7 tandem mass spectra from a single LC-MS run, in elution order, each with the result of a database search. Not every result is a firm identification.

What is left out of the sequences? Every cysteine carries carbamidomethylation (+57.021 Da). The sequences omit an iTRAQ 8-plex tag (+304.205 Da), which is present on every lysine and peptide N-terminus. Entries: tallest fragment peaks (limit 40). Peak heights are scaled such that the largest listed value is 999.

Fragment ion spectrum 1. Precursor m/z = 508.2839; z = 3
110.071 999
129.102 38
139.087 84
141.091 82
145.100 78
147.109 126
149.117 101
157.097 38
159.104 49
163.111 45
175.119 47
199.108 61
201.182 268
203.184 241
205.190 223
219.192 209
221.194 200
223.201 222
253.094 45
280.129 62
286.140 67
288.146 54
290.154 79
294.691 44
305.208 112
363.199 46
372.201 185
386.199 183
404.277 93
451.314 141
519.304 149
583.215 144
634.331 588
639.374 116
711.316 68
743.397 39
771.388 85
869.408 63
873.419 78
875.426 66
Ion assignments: [(451.314, "y1"), (639.374, "y3"), (404.277, "b1"), (519.304, "b2"), (634.331, "b3"), (771.388, "b4"), (386.199, "b4^2"), (743.397, "a4"), (253.094, "int. DH"), (110.071, "immonium H")]
Peptide call: VDDHLMGK
Confidence: secure
Molecular formula: C52[13C]14H111N17[15N]2O19S
Error: -8.9 ppm
Backbone bonds with an ion: 6 of 7

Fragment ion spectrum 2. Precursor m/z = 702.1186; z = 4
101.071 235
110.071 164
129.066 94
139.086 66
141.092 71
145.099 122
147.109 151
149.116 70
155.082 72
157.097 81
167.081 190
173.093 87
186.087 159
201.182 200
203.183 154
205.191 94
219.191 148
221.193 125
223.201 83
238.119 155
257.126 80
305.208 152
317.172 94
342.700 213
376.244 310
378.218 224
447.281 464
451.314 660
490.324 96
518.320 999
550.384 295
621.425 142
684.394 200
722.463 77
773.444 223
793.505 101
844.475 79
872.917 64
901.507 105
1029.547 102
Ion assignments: [(451.314, "y1"), (550.384, "y2"), (621.425, "y3"), (722.463, "y4"), (793.505, "y5"), (376.244, "b1"), (447.281, "b2"), (518.320, "b3"), (773.444, "b6"), (844.475, "b7"), (901.507, "b8"), (1029.547, "b9"), (684.394, "b5-H2O"), (490.324, "a3"), (129.066, "int. AG"), (155.082, "int. AT-H2O"), (173.093, "int. AT"), (186.087, "int. GQ"), (101.071, "immonium Q"), (110.071, "immonium H"), (305.208, "intact tag")]
Peptide call: AAAPSAAGQVACDHCLQATAVK
Confidence: secure
Molecular formula: C104[13C]14H197N35[15N]2O37S2
Error: -2.5 ppm
Backbone bonds with an ion: 12 of 21
Taxon: Capra hircus

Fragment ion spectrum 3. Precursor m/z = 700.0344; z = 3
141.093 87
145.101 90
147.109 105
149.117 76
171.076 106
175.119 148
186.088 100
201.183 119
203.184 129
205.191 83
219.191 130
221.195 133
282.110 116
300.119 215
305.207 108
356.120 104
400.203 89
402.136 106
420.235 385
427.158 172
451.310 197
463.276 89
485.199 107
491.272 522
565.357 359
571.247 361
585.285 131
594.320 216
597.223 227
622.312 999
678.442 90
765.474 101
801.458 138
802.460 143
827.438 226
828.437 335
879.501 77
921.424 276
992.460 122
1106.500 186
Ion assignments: [(451.310, "y1"), (565.357, "y2"), (678.442, "y3"), (765.474, "y4"), (420.235, "b1"), (491.272, "b2"), (622.312, "b3"), (921.424, "b6"), (992.460, "b7"), (1106.500, "b8"), (463.276, "a2"), (594.320, "a3"), (186.088, "int. AN"), (300.119, "int. PSD")]
Peptide call: DAMPSDANLNSINK
Confidence: secure
Molecular formula: C74[13C]14H148N24[15N]2O30S
Error: -8.2 ppm
Backbone bonds with an ion: 10 of 13

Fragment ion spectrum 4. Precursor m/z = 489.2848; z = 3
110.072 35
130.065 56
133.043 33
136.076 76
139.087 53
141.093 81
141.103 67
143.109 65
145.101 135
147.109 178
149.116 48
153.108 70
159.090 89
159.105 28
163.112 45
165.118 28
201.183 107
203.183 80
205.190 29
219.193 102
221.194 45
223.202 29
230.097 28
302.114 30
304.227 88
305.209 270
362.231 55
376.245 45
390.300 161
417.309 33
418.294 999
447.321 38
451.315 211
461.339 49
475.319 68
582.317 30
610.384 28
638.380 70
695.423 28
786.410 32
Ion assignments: [(451.315, "y1"), (418.294, "b1"), (390.300, "a1"), (133.043, "immonium C(cam)"), (159.090, "immonium W")]
Peptide call: IPPCGWK
Confidence: favoured

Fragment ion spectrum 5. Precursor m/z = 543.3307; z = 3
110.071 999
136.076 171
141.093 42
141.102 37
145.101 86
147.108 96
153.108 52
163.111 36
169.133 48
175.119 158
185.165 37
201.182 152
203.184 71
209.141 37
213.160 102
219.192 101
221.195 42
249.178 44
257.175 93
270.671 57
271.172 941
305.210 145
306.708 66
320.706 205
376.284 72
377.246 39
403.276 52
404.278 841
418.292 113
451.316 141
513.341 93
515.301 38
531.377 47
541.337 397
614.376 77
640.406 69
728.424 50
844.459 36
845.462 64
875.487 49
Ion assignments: [(451.316, "y1"), (614.376, "y2"), (728.424, "y3"), (875.487, "y4"), (404.278, "b1"), (541.337, "b2"), (271.172, "b2^2"), (640.406, "b3"), (320.706, "b3^2"), (377.246, "b4^2"), (376.284, "a1"), (513.341, "a2"), (185.165, "int. VI-CO"), (213.160, "int. VI"), (110.071, "immonium H"), (136.076, "immonium Y"), (305.210, "intact tag")]
Peptide call: VHVIFNYK
Confidence: secure
Molecular formula: C64[13C]14H122N18[15N]2O17
Error: -0.3 ppm
Backbone bonds with an ion: 7 of 7

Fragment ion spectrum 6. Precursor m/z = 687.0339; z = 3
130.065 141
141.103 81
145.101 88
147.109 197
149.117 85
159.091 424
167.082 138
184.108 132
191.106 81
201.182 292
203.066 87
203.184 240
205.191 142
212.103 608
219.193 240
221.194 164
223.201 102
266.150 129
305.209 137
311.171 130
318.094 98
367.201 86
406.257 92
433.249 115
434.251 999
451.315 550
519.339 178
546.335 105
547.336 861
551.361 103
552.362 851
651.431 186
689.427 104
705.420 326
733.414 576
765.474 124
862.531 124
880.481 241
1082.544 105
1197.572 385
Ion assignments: [(451.315, "y1"), (552.362, "y2"), (651.431, "y3"), (765.474, "y4"), (862.531, "y5"), (434.251, "b1"), (547.336, "b2"), (733.414, "b3"), (880.481, "b4"), (1082.544, "b6"), (1197.572, "b7"), (406.257, "a1"), (519.339, "a2"), (705.420, "a3"), (184.108, "int. PN-CO"), (203.066, "int. SD"), (212.103, "int. PN"), (311.171, "int. PNV"), (318.094, "int. SDD"), (159.091, "immonium W"), (305.209, "intact tag")]
Peptide call: ELWFSDDPNVTK
Confidence: secure
Molecular formula: C80[13C]14H143N21[15N]2O28
Error: -4.1 ppm
Backbone bonds with an ion: 10 of 11
Taxon: Capra hircus

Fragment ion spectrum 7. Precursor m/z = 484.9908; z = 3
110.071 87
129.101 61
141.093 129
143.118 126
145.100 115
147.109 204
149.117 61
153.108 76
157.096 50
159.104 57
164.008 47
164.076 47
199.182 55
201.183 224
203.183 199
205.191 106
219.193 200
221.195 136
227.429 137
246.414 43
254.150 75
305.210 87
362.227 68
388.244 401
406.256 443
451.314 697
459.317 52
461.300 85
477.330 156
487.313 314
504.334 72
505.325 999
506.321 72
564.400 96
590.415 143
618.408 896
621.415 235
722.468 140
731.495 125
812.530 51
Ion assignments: [(451.314, "y1"), (564.400, "y2"), (621.415, "y3"), (722.468, "y4"), (406.256, "b1"), (505.325, "b2"), (618.408, "b3"), (731.495, "b4"), (487.313, "b2-H2O"), (477.330, "a2"), (590.415, "a3"), (305.210, "intact tag")]
Peptide call: TVLLTGLK
Confidence: secure
Molecular formula: C53[13C]14H121N15[15N]2O17
Error: -2.1 ppm
Backbone bonds with an ion: 7 of 7
Taxon: Capra hircus

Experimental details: Sample: Capra hircus. The sample: strain: Anhui white goat; material: ovary; itraq mix: prepubertal and pubertal ovaries. Proteolytic enzyme: trypsin. The instrument in this experiment was Q Exactive HF.